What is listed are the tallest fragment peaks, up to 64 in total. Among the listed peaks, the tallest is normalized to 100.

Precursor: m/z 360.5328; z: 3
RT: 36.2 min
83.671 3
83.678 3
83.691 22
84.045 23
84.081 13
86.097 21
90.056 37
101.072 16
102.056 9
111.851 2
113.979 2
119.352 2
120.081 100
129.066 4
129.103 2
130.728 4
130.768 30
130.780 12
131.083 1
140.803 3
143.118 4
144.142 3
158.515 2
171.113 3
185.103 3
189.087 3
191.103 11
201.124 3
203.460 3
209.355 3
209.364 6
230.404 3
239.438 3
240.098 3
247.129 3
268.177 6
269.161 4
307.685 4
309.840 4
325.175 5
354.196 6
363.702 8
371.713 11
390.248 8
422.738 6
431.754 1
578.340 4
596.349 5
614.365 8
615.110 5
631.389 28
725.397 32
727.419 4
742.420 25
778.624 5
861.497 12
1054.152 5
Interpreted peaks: E-H2O immonium = 84.045, K-NH3 immonium = 84.081, L/I immonium = 86.097, y1 = 90.056, Q immonium = 101.072, E immonium = 102.056, F immonium = 120.081, y2 = 191.103, IS internal = 201.124, b2-NH3 = 268.177, b5(2+) = 307.685, b6(2+) = 371.713, b5-H2O = 596.349, b5 = 614.365, b6-NH3 = 725.397, b6 = 742.420
Top candidate: KRISEQFTA 98%
Modifications: none | Elemental formula: C47H78N14O15 | Matched intensity: 58% | Bond coverage: 4 of 8 | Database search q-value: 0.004 | Measured neutral mass: 1078.577 Da

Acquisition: Organism(s): Homo sapiens. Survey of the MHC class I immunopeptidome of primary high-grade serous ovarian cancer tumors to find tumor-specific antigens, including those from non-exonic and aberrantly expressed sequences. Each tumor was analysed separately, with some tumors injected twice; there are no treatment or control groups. The sample: material: ovarian tumor tissue; clinical group: high-grade serous ovarian carcinoma; extract: MHC class I immunoprecipitated peptides (W6/32). No protease digestion was performed before the peptides were measured. The mass spectrometer was Q Exactive HF.